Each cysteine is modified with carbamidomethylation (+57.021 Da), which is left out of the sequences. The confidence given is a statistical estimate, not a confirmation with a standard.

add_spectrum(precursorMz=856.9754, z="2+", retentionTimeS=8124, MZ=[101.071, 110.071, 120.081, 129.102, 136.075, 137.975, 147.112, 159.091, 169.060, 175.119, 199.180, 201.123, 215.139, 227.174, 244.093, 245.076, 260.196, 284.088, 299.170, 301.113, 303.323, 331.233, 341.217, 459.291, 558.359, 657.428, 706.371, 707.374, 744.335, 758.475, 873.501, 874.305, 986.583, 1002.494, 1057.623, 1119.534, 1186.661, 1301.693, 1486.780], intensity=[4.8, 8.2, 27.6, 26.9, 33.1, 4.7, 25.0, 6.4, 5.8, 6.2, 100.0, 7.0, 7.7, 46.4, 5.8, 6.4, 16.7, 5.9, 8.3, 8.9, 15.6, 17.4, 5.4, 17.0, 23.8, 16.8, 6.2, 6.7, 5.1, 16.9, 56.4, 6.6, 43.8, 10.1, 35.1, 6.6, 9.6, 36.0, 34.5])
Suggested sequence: not identified
Precursor neutral mass: 1711.936 Da

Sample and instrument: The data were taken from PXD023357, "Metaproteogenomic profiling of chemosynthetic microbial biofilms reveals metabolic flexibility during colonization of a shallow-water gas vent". Recorded for this sample: organism: microbial mat metagenome (Epsilon- and Gammaproteobacteria); material: filamentous microbial biofilm; setting: shallow-water marine gas vent, about 3 m depth; extract: total protein, Laemmli buffer and urea, in-gel trypsin digest; method: label-free nanoLC-MS/MS, C18, Q Exactive HF, data-dependent acquisition. Enzyme: trypsin.